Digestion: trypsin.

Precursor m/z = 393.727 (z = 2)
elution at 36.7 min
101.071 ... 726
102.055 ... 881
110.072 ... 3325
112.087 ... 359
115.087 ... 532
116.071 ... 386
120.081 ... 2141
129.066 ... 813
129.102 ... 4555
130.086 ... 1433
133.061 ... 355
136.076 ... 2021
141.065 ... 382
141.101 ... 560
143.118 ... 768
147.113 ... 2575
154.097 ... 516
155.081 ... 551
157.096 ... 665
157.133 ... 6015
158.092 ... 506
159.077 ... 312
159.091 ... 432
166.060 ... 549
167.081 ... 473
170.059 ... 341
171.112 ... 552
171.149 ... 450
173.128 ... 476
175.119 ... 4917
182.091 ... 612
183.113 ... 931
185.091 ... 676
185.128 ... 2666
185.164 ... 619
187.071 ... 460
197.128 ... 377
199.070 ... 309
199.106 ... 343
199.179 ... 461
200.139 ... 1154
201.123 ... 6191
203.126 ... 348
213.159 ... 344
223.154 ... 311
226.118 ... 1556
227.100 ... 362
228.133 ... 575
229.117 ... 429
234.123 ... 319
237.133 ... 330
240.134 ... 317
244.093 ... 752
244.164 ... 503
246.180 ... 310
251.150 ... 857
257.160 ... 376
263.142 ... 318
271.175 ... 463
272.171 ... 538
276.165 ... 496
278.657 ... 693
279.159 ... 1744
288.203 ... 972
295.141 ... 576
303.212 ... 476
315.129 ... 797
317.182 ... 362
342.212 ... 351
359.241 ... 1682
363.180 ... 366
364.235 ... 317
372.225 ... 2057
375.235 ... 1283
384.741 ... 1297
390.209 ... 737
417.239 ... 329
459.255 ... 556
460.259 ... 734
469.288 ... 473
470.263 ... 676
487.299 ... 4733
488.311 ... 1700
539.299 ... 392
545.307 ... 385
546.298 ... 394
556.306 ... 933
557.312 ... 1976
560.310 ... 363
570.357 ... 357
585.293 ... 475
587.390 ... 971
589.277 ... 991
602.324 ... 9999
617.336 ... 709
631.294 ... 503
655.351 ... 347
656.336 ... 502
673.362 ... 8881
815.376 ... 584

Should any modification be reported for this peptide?
No reportable modification.

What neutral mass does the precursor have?
The expression (m/z − 1.00728) × 2 evaluates to 785.439 Da.

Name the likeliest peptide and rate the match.
LADQALR 0.99

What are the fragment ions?
ion	m/z
y1+	175.119
y2+	288.203
y3+	359.241
y4+	487.299
y5+	602.324
y6+	673.362
b2+	185.128
y1-NH3+	158.092
y2-NH3+	271.175
y3-NH3+	342.212
y4-H2O+	469.288
y6-H2O+	655.351
y6-NH3+	656.336
a2+	157.133
internal ADQ	315.129
imm Q	101.071
imm R-NH3	112.087

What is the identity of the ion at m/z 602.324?
Assignment for m/z 602.324: y5+, i.e. the last 5 residues (DQALR), charge 1+.

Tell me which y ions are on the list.
y1, y2, y3, y4, y5 and y6.

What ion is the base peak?
At m/z 602.324: y5+, corresponding to the last 5 residues (DQALR), charge 1+.